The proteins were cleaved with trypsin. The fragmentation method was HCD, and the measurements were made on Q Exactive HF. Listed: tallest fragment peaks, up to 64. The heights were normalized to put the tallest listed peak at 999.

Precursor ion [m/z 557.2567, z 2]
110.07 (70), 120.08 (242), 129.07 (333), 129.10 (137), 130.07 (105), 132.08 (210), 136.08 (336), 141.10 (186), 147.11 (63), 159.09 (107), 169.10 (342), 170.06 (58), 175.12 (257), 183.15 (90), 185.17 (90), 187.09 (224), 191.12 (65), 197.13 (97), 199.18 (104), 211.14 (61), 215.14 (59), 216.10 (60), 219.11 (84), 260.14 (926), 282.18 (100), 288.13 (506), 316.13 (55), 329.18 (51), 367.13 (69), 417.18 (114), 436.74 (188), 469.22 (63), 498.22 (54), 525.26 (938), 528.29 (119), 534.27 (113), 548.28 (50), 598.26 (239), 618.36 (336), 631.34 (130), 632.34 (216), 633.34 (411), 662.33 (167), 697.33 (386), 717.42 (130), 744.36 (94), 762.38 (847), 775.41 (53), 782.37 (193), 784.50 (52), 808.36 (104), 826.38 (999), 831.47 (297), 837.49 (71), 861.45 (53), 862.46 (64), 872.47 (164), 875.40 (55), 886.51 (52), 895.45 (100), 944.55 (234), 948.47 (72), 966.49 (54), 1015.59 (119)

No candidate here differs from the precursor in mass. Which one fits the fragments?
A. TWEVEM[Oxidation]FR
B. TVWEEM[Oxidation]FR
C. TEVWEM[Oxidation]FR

Candidate A.

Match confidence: almost certain, 99%
Peak annotations:
ion	m/z
imm. F	120.08
imm. W	159.09
y1	175.12
a2	260.14
b2	288.13
b3	417.18
y3	469.22
y7-NH3(2+)	498.22
y4-CH4SO	534.27
y4	598.26
y5-CH4SO	633.34
y5	697.33
y6-CH4SO	762.38
y6-H2O	808.36
y6	826.38